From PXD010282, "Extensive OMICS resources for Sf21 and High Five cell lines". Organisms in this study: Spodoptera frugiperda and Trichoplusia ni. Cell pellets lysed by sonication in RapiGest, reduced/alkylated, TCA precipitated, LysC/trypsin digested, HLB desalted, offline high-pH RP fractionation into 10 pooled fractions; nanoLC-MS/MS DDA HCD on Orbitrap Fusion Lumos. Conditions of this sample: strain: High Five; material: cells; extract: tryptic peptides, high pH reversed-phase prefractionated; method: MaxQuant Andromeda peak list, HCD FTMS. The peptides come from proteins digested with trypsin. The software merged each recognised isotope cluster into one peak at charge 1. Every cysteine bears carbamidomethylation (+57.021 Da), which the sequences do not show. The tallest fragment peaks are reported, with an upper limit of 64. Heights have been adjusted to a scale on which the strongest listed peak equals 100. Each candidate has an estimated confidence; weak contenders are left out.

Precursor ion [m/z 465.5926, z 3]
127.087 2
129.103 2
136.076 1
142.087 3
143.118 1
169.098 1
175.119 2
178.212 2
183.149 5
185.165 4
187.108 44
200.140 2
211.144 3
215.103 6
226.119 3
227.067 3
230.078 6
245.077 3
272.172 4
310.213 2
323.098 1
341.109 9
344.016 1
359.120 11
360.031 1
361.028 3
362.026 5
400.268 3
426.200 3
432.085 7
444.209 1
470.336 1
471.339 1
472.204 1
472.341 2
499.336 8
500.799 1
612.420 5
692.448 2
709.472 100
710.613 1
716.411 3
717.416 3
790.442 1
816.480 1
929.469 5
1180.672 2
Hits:
1. DVEDNIPIVKPR, 99%
PTMs: none
Theoretical neutral mass: 1393.7565 Da
Error: -0.4 ppm
Explained intensity: 78%
Cleavages seen: 7 of 11
Protein: Proline-rich protein PRCC (LOC113496667, A0A7E5VTT3)
Protein's organism: Trichoplusia ni
Observed mass: 1393.756 Da
Fragment annotation: 175.12 = y1 | 183.15 = int IP-CO | 187.11 = a2 | 211.14 = int IP | 215.10 = b2 | 227.07 = int ED-H2O | 230.08 = int DN | 245.08 = int ED | 272.17 = y2 | 310.21 = int PIV | 341.11 = int EDN-H2O | 359.12 = int EDN | 400.27 = y3 | 472.20 = int EDNI | 499.34 = y4 | 612.42 = y5 | 692.45 = y6-NH3 | 709.47 = y6 | 1180.67 = y10